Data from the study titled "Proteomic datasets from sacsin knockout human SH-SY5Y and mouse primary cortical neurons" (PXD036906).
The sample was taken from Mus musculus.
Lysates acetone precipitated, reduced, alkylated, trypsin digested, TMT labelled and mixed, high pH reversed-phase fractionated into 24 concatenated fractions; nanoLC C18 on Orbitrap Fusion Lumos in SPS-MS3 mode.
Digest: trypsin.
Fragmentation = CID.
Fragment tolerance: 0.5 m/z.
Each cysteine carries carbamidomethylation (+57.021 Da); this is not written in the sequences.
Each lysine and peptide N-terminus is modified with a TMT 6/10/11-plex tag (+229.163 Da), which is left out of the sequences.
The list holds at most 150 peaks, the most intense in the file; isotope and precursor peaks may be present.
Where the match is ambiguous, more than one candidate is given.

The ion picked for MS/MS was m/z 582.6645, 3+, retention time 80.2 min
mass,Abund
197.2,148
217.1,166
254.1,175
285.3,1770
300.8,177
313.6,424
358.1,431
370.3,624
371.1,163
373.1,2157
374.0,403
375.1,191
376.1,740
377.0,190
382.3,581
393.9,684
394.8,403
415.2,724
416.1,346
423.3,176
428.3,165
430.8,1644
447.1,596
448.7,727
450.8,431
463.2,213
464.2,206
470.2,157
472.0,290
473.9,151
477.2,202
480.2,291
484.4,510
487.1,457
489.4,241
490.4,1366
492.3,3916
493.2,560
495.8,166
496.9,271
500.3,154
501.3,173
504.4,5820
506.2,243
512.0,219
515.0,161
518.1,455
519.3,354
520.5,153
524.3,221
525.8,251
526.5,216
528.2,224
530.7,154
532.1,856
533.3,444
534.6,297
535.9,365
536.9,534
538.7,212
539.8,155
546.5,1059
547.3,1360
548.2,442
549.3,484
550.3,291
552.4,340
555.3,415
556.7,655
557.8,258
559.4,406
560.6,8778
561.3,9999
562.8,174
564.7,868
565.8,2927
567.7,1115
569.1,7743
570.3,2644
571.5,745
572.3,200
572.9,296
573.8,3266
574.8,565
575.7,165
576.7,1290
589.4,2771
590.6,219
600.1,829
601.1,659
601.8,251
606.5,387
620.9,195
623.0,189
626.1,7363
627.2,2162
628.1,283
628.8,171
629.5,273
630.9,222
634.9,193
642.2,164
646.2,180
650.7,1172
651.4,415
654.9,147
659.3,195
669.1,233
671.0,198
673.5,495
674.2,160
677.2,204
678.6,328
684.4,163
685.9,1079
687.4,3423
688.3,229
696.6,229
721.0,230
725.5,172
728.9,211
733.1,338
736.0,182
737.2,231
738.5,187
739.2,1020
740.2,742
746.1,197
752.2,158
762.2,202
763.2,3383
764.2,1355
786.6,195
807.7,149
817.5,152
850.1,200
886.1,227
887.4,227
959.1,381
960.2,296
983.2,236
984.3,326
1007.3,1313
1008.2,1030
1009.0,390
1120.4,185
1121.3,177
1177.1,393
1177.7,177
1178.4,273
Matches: {"EIQYPFLGPVPTR": 0.99}
Modified residues: only the fixed ones
Elemental formula: C80[13C]4H129N18[15N]O21
Theoretical neutral mass: 1744.9715 Da
Precursor error: +0.1 ppm
Cleavages seen: 7 of 12
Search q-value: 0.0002
Protein match: N-alpha-acetyltransferase 25, NatB auxiliary subunit (Naa25, Q8BWZ3)
Protein's organism: Mus musculus
Observed mass: 1744.972 Da
Residues the ladder does not order: E1-Q3, P9-V10, P11-R13
Labelled peaks: 561.3 [b(7)²⁺]; 569.1 [y(5)]; 626.1 [y(6)]; 504.4 [b(6)²⁺]; 492.3 [y(9)²⁺]; 687.4 [b(10)²⁺]; 763.2 [b(4)]; 573.8 [y(10)²⁺]; 589.4 [b(8)²⁺]; 570.3 [y(5)+i]; 627.2 [y(6)+i]; 373.1 [y(3)]; 285.3 [y(5)²⁺]; 430.8 [b(5)²⁺]; 764.2 [b(4)+i]; 1007.3 [b(6)]; 576.7 [prec-H2O³⁺]; 1008.2 [b(6)+i]; 739.2 [y(7)]; 564.7 [y(10)-H2O²⁺]; 600.1 [b(3)]; 313.6 [y(6)²⁺]; 374.0 [y(3)+i]